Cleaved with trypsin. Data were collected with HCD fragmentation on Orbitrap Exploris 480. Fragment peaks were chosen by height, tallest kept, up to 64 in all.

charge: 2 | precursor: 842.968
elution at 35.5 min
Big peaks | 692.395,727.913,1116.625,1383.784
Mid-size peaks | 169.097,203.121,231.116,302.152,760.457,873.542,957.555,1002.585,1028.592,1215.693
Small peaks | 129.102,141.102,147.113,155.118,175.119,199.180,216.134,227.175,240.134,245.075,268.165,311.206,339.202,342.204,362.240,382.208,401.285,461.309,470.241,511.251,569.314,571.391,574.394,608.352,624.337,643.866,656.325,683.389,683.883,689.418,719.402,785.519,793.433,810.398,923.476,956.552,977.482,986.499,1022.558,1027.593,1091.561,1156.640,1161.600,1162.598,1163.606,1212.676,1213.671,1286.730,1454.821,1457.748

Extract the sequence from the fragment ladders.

The neutral mass of the precursor (m/z 842.968, 2+) is 1683.921 Da.

y-ion ladder, read starting at the C-terminus, from H2O plus a proton (19.018):
y1 147.113: +128.095 = K
y3 362.240: +215.127 = a gap (could be K + S, in either order)
y4 461.309: +99.069 = V
y5 574.394: +113.085 = L/I
y6 689.418: +115.024 = D
y7 760.457: +71.039 = A
y8 873.542: +113.085 = L/I
y9 1002.585: +129.043 = E
y10 1116.625: +114.040 = N
y11 1215.693: +99.068 = V
y12 1286.730: +71.037 = A
y13 1383.784: +97.054 = P
y14 1454.821: +71.037 = A
Final y -> MH+: 230.11 = a gap (could be E + T, or M + V, in either order)

Start at 1.007 (a proton) and follow the b series from the N-terminus:
b2 231.116: +230.109 = a gap (could be E + T, or M + V, in either order)
b3 302.152: +71.036 = A
b5 470.241: +168.089 = a gap (could be A + P, in either order)
b6 569.314: +99.073 = V

What the steps support is [230.109 Da]APAVNELADLV[215.127 Da]K; they leave the rest open. I and L are not distinguished.

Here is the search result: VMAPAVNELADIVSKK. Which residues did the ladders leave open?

230.109: VM, 230.109 by calculation
215.127: SK, 215.127 by calculation
Whole peptide: calculated 1683.923 Da, measured 1683.921.

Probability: 99%
Fragment assignments: y1+ = 147.113, y3+ = 362.240, y4+ = 461.309, y5+ = 574.394, y6+ = 689.418, y7+ = 760.457, y8+ = 873.542, y9+ = 1002.585, y10+ = 1116.625, y11+ = 1215.693, y11++ = 608.352, y12+ = 1286.730, y12++ = 643.866, y13+ = 1383.784, y13++ = 692.395, y14+ = 1454.821, y14++ = 727.913, y15++ = 793.433, b2+ = 231.116, b3+ = 302.152, b5+ = 470.241, b6+ = 569.314, y1-H2O+ = 129.102, y13-H2O++ = 683.389, y13-NH3++ = 683.883, y14-NH3++ = 719.402, a2+ = 203.121, int(AP-CO) = 141.102, int(AP) = 169.097, int(SK) = 216.134, int(APA) = 240.134, int(PAV) = 268.165, int(APAV) = 339.202, int(PAVN) = 382.208, int(PAVNE) = 511.251, int(PAVNEL) = 624.337
Probable co-eluting peptide: LLDEGQAGDNVGLLLR (2+), giving y1+ = 175.119, b2+ = 227.175, b3+ = 342.204, y3+ = 401.285, y5+ = 571.391, b6+ = 656.325, y9+ = 956.552, y10+ = 1027.593, y12+ = 1212.676